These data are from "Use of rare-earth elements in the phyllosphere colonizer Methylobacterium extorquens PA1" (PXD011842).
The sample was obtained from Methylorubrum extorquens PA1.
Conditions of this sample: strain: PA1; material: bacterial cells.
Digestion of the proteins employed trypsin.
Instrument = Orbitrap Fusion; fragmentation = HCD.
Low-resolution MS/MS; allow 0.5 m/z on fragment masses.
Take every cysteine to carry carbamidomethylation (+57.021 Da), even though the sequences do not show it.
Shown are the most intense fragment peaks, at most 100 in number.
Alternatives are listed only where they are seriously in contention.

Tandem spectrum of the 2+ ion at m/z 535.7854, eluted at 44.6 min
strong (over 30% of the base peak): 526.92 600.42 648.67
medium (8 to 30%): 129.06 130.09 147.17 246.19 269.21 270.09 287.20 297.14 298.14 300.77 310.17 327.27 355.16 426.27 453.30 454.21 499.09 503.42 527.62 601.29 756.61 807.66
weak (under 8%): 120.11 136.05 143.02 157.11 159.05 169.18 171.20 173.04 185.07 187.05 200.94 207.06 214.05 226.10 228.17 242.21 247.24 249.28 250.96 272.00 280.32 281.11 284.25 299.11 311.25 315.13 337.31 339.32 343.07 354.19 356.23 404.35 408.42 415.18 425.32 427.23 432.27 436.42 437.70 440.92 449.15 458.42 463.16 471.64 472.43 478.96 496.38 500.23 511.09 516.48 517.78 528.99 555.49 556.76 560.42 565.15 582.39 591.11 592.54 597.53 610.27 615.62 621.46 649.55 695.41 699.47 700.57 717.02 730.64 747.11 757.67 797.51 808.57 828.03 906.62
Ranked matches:
* QWGVPAGEVK | 0.99
Elemental formula: C49H75N13O14
Calculated mass: 1069.5556 Da
Mass error: +0.6 ppm
Explained intensity: 51%
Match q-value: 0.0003
Measured neutral mass: 1069.556 Da
Matched peaks:
* 147.17 = y1
* 246.19 = y2
* 432.27 = y4
* 503.42 = y5
* 600.42 = y6
* 300.77 = y6²⁺
* 699.47 = y7
* 756.61 = y8
* 315.13 = b2
* 129.06 = y1-H2O
* 582.39 = y6-H2O
* 297.14 = b2-H2O
* 354.19 = b3-H2O
* 355.16 = b3-NH3
* 453.30 = b4-H2O
* 621.46 = b6-H2O
* 287.20 = a2
* 526.92 = precursor-H2O²⁺
* 356.23 = b3-NH3 M+1
* 601.29 = y6 M+1
* 700.57 = y7 M+1
* 757.67 = y8 M+1